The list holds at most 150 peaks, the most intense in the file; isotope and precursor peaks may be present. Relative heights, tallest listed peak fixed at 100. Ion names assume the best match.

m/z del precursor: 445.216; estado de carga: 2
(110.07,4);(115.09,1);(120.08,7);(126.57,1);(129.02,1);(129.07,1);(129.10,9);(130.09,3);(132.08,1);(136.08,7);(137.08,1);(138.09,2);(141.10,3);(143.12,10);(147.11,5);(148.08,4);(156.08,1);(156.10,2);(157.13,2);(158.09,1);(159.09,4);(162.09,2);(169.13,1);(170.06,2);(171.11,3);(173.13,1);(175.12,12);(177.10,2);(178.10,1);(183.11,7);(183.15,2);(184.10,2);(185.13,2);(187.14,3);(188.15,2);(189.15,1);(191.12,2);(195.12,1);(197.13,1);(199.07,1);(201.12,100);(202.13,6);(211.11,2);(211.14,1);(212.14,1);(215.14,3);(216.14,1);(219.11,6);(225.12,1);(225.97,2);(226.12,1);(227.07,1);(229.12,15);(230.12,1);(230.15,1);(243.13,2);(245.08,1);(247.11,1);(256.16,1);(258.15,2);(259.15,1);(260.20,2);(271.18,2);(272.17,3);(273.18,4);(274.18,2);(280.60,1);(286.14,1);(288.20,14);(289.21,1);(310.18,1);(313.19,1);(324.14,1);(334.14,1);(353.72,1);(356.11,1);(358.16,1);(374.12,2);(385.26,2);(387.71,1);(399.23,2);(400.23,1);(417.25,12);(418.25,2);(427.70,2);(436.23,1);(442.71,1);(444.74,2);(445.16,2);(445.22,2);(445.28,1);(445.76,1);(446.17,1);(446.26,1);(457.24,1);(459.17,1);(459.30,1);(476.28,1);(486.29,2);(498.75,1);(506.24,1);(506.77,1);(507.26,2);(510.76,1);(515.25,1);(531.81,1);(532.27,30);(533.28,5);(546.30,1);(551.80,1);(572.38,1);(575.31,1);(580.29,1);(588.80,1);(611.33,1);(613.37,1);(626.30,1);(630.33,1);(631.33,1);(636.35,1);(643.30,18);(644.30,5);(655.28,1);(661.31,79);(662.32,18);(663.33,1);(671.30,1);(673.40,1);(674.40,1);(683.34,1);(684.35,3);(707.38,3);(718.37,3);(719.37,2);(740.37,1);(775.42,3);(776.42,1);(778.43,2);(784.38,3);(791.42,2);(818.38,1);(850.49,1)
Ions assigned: 158.09 y1-NH3, 175.12 y1, 201.12 a2, 202.13 a2 13C, 211.11 b2-H2O, 215.14 internal LE-CO, 225.12 internal LE-H2O, 227.07 internal ED-H2O, 229.12 b2, 230.12 b2 13C, 243.13 internal LE, 245.08 internal ED, 271.18 y2-NH3, 288.20 y2, 289.21 y2 13C, 356.11 internal EDE-H2O, 358.16 b3, 374.12 internal EDE, 399.23 y3-H2O, 417.25 y3, 418.25 y3 13C, 532.27 y4, 533.28 y4 13C, 643.30 y5-H2O, 661.31 y5, 662.32 y5 13C
Best hit: DLEDELR
P(correct): 95%
Modified residues: none | Matched intensity: 60% | Cleavages seen: 5 of 6 | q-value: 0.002 | Measured neutral mass: 888.417 Da

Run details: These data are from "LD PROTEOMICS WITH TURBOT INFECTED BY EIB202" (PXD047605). The biological material was derived from Scophthalmus maximus. Sample details: material: liver lipid droplets; time: 48 hours post-injection; treatment: PBS injection (control). Protein cleavage by trypsin. The measurements used Q Exactive HF as the mass spectrometer and HCD for fragmentation.